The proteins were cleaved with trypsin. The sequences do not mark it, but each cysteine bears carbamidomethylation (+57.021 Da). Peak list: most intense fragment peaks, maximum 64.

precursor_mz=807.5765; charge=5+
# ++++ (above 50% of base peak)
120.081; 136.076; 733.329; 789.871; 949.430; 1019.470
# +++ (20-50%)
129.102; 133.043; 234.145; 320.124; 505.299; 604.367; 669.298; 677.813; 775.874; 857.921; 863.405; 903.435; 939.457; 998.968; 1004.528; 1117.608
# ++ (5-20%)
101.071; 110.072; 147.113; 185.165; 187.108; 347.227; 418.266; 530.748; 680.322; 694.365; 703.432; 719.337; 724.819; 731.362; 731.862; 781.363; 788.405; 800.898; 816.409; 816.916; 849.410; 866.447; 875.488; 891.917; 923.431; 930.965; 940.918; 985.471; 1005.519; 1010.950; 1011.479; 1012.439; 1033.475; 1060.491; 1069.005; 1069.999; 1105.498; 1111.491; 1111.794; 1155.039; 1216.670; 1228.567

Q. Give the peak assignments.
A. 101.071 is imm. Q | 110.072 is imm. H | 120.081 is imm. F | 129.102 is y_1-H2O | 133.043 is imm. C(cam) | 136.076 is imm. Y | 147.113 is y_1 | 187.108 is int. VS | 234.145 is y_2 | 320.124 is int. FGD | 347.227 is y_3 | 418.266 is y_4 | 505.299 is y_5 | 530.748 is b_9++ | 604.367 is y_6 | 669.298 is b_11++ | 703.432 is y_7 | 724.819 is b_12-NH3++ | 733.329 is b_12++ | 781.363 is b_13-NH3++ | 789.871 is b_13++ | 800.898 is y_15++ | 849.410 is y_16-NH3++ | 857.921 is y_16++ | 863.405 is b_14++ | 875.488 is y_9 | 891.917 is b_15++ | 923.431 is b_8 | 939.457 is y_17++ | 940.918 is b_16-NH3++ | 949.430 is b_16++ | 998.968 is b_17++ | 1004.528 is y_10 | 1010.950 is y_18-NH3++ | 1019.470 is y_18++ | 1060.491 is b_9 | 1069.005 is y_19++ | 1117.608 is y_11 | 1155.039 is y_21++ | 1216.670 is y_12 | 1228.567 is y_22++

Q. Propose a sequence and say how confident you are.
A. KGLAYCETHYNQLFGDVCYNCSHVIEGDVVSALSK (prob. 0.99)

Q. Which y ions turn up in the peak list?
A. y1, y2, y3, y4, y5, y6, y7, y9, y10, y11, y12, y15, y16, y17, y18, y19, y21 and y22.

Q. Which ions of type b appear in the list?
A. b8, b9, b11, b12, b13, b14, b15, b16 and b17.